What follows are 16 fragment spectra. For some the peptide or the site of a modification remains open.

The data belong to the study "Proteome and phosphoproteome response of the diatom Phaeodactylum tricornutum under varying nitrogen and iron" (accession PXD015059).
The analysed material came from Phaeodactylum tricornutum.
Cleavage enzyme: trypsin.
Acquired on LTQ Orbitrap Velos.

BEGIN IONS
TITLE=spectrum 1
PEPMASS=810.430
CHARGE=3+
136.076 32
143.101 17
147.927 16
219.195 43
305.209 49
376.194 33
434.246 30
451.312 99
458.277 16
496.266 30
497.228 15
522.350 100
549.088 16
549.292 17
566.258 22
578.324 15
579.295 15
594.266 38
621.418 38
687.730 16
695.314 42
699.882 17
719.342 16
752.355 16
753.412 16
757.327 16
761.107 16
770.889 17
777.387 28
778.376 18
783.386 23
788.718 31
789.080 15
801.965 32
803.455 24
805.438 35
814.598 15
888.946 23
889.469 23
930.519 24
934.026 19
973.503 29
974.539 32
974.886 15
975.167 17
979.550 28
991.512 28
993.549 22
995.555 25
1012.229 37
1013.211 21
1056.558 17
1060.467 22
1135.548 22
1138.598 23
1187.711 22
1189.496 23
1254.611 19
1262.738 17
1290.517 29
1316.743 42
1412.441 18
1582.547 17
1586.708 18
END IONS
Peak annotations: no ion series assigned
Top candidate: unidentified

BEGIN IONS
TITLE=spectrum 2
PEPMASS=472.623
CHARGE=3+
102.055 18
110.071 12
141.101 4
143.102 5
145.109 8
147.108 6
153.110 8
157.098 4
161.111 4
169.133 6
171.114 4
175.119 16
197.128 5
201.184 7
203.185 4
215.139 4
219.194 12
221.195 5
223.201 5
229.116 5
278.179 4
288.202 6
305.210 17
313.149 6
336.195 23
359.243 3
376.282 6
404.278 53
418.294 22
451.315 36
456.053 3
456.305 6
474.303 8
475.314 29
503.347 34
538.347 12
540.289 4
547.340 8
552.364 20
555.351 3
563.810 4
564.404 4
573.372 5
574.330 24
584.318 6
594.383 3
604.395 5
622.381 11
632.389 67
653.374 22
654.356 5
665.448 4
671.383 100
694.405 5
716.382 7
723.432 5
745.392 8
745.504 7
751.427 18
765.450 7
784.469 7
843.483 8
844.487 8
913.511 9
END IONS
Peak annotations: 175.119 = y1 +R, 359.243 = y3 +LA, 574.330 = y5 +TN, 671.383 = y6 +P, 336.195 = y6^2, 784.469 = y7 +L, 913.511 = y8 +E, 404.278 = b1 +(itraq8)-V, 503.347 = b2 +V, 632.389 = b3 +E, 653.374 = y6-H2O, 654.356 = y6-NH3, 376.282 = a1, 604.395 = a3, 229.116 = internal VE, 313.149 = internal PTN, 102.055 = immonium E, 305.210 = intact tag
Top candidate: (itraq8)-VVELPTNLAR (good)

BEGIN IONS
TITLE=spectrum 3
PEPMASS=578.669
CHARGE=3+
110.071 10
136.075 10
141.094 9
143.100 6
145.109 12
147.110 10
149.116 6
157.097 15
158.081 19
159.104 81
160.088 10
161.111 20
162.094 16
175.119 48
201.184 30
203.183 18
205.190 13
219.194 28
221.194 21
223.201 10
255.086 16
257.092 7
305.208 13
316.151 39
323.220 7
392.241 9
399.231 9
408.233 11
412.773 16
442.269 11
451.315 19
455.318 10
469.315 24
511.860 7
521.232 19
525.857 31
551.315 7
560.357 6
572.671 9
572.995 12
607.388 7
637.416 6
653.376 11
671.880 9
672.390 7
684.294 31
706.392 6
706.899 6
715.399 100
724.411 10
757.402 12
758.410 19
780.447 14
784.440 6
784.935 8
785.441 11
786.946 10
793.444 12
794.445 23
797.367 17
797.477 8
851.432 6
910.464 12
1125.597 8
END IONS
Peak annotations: 175.119 = y1 +R, 521.232 = y5, 684.294 = y6 +Y, 797.367 = y7 +L, 910.464 = y8 +L, 671.880 = y9^2 +K(itraq8), 392.241 = b1 +(itraq8)-S, 412.773 = b2^2 +K(itraq8), 469.315 = b3^2 +L, 525.857 = b4^2 +L, 607.388 = b5^2 +Y, 780.447 = b9^2, 572.671 = precursor-H2O^3, 572.995 = precursor-NH3^3, 136.075 = immonium Y, 305.208 = intact tag
Top candidate: (itraq8)-SK(itraq8)LLYGSSDR (good)

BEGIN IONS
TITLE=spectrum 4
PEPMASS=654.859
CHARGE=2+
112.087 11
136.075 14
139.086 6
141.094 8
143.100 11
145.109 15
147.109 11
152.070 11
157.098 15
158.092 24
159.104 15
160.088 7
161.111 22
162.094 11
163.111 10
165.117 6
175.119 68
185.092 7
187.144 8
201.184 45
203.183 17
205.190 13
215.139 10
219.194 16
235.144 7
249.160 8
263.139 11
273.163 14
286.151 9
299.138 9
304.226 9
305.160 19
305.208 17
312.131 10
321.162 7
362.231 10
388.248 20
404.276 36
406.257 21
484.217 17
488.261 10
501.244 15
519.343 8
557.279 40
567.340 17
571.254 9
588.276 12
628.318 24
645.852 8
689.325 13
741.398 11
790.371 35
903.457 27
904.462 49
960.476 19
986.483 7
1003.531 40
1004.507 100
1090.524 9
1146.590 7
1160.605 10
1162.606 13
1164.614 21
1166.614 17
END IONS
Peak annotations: 175.119 = y1 +R, 689.325 = y5, 790.371 = y6 +T, 903.457 = y7 +I, 406.257 = b1 +(itraq8)-T, 519.343 = b2 +I, 158.092 = y1-NH3, 286.151 = y2-NH3, 557.279 = y4-NH3, 645.852 = precursor-H2O^2, 112.087 = immonium R-NH3, 305.208 = intact tag
Top candidate: (itraq8)-TITDDRQR (speculative)

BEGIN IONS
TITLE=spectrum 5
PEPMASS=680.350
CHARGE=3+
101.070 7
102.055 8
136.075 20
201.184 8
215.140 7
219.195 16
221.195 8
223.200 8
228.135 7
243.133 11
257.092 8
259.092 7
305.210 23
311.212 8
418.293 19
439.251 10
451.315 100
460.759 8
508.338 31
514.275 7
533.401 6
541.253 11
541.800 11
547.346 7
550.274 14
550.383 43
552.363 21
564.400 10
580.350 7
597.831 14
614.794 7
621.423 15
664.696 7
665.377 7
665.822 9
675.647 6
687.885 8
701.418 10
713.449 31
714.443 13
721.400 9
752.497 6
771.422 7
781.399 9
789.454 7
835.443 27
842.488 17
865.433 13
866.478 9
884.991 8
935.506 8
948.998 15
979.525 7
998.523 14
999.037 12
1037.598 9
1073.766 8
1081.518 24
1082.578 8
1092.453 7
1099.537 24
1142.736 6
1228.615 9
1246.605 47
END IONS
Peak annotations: no ion series assigned
Top candidate: unknown

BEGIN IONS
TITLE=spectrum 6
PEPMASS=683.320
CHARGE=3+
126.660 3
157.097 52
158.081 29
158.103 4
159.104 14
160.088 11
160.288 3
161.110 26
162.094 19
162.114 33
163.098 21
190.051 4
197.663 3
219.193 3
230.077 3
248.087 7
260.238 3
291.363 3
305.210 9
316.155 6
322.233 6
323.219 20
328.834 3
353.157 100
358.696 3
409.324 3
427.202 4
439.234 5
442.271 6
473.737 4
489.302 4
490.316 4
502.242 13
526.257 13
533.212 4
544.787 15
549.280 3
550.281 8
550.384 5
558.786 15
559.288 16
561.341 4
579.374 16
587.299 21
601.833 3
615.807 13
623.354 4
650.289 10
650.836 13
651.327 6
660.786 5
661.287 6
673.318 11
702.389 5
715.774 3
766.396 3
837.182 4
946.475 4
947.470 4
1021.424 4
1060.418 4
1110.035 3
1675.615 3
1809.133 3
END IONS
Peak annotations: no ion series assigned
Top candidate: no peptide assigned

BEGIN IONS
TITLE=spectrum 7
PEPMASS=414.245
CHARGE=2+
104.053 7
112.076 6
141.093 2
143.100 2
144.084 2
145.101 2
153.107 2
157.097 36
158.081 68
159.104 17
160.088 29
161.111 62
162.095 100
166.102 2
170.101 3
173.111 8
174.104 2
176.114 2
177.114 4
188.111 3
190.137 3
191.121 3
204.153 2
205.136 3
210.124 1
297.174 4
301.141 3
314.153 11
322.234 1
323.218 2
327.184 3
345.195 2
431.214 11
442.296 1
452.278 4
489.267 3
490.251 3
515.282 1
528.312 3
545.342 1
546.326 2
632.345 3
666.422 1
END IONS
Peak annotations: no ion series assigned
Top candidate: none found

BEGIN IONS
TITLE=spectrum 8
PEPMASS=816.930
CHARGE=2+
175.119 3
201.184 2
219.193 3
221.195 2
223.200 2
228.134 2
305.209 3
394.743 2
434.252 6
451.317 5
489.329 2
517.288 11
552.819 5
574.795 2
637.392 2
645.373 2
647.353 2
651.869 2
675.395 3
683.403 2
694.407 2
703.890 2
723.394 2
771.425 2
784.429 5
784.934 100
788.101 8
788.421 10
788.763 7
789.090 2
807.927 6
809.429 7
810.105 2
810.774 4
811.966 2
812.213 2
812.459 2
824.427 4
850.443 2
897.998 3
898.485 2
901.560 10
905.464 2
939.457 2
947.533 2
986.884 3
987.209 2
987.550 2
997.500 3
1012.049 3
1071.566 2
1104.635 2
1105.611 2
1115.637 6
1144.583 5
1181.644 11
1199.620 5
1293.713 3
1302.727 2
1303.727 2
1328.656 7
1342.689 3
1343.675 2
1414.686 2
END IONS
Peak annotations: 175.119 = y1 +R, 824.427 = y6, 939.457 = y7 +D, 1199.620 = y9 +FI, 434.252 = b1 +(itraq8)-E, 694.407 = b3 +FI, 809.429 = b4 +D, 784.934 = precursor-CH4SO^2, 807.927 = precursor-H2O^2, 305.209 = intact tag
Top candidate: (itraq8)-EFIDM(ox)ILFER (speculative)

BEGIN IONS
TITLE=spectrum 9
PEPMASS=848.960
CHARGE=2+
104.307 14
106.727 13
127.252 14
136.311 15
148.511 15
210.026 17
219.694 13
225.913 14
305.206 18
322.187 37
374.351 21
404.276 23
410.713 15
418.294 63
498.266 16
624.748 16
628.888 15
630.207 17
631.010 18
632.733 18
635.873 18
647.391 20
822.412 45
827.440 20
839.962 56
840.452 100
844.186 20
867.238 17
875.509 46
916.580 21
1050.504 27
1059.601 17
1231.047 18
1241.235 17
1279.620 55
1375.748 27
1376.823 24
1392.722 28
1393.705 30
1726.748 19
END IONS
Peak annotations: 322.187 = y2 +FR, 822.412 = y7, 1050.504 = y9 +LD, 1279.620 = y11 +TQ, 418.294 = b1 +(itraq8)-L, 647.391 = b3 +TQ, 875.509 = b5 +LD, 1375.748 = b10, 839.962 = precursor-H2O^2, 840.452 = precursor-NH3^2
Top candidate: (itraq8)-LTQLDLSGNEFR (speculative)

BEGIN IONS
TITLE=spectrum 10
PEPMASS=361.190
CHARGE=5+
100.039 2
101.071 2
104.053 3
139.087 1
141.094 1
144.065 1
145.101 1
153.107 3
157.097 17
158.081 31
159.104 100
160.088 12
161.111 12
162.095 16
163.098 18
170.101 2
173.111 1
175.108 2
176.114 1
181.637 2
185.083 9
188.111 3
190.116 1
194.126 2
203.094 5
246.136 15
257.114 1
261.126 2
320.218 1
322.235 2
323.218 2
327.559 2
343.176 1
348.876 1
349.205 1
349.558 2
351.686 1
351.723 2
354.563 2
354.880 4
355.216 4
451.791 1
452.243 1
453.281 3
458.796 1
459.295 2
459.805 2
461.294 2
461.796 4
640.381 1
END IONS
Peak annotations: no ion series assigned
Top candidate: unidentified

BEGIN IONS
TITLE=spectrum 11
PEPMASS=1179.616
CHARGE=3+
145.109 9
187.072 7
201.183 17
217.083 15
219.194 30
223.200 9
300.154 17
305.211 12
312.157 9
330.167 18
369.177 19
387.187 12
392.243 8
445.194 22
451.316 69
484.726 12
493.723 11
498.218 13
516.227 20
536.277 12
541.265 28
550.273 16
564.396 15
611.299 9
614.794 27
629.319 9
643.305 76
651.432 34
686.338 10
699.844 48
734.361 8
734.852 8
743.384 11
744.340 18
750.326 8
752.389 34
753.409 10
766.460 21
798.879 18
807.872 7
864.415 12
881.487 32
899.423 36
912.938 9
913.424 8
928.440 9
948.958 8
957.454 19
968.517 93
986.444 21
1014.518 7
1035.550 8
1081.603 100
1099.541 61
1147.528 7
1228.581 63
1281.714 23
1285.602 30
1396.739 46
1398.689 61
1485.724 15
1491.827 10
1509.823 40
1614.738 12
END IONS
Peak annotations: no ion series assigned
Top candidate: unidentified

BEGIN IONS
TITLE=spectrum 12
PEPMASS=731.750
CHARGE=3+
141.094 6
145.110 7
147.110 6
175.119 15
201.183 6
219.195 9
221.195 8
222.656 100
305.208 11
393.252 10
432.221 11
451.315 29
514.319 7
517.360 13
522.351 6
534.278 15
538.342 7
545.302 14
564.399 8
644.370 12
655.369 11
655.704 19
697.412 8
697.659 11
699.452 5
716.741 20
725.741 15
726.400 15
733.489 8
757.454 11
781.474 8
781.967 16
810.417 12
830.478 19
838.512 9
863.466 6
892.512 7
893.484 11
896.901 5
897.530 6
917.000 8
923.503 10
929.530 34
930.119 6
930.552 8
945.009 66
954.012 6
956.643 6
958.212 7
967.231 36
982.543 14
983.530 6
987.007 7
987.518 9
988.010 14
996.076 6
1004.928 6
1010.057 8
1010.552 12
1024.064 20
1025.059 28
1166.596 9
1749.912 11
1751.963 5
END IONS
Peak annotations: 175.119 = y1 +R, 222.656 = y3^2 +RI, 393.252 = y6^2 +LLD, 514.319 = y8^2 +IE, 830.478 = y14^2, 534.278 = b3 +(itraq8)-GGD, 810.417 = b5 +YL, 923.503 = b6 +I, 1166.596 = b9 +GGE, 1749.912 = b14, 1010.057 = b16^2 +RI, 897.530 = y7-NH3, 945.009 = b15-NH3^2, 725.741 = precursor-H2O^3, 1010.552 = b16^2 13C
Top candidate: (itraq8)-GGDYLIGGEIELLDRIR (tentative)

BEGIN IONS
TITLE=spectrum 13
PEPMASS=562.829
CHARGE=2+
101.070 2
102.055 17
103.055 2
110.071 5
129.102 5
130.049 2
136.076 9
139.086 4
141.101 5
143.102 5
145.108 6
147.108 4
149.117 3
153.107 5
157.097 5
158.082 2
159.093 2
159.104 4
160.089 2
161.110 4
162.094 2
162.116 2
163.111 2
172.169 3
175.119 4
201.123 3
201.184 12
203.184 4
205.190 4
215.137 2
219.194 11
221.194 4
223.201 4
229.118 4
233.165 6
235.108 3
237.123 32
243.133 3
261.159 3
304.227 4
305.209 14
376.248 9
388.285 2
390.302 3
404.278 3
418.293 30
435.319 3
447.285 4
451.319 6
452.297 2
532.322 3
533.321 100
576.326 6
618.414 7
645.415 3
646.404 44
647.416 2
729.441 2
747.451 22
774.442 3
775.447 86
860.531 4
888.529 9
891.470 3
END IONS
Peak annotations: no ion series assigned
Top candidate: unassigned

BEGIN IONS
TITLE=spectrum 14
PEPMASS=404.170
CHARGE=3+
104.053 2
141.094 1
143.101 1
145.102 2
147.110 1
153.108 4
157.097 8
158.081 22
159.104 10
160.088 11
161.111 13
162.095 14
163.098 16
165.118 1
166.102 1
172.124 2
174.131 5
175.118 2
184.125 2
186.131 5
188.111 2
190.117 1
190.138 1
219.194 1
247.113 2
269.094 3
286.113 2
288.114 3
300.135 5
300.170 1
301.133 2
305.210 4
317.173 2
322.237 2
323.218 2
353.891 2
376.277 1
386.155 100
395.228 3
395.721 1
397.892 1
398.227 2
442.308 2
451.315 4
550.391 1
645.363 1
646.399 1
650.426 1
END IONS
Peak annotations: no ion series assigned
Top candidate: no peptide assigned

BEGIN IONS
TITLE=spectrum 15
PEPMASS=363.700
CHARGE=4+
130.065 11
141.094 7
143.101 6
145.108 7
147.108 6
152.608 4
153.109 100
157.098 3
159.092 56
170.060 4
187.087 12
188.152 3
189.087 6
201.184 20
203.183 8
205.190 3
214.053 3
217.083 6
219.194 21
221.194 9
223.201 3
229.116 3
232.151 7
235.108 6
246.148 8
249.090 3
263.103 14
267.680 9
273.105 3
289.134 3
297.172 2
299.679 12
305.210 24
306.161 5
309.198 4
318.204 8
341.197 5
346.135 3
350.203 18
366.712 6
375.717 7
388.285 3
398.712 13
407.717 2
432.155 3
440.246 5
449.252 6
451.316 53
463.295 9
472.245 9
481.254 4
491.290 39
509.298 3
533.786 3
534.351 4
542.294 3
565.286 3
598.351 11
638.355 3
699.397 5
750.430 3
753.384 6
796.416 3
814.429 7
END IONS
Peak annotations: no ion series assigned
Top candidate: none found

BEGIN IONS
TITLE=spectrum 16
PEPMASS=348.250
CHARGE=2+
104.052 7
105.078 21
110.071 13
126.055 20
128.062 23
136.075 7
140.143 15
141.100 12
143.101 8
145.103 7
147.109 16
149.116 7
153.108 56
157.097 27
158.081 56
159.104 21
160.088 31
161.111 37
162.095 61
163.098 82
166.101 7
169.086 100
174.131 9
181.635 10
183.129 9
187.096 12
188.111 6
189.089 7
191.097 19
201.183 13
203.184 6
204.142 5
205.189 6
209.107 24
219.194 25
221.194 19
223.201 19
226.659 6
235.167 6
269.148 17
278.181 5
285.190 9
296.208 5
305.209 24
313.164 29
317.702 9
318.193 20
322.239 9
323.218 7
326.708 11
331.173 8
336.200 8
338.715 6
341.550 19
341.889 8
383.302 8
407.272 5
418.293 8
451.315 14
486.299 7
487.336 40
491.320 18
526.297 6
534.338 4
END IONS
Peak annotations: no ion series assigned
Top candidate: no peptide assigned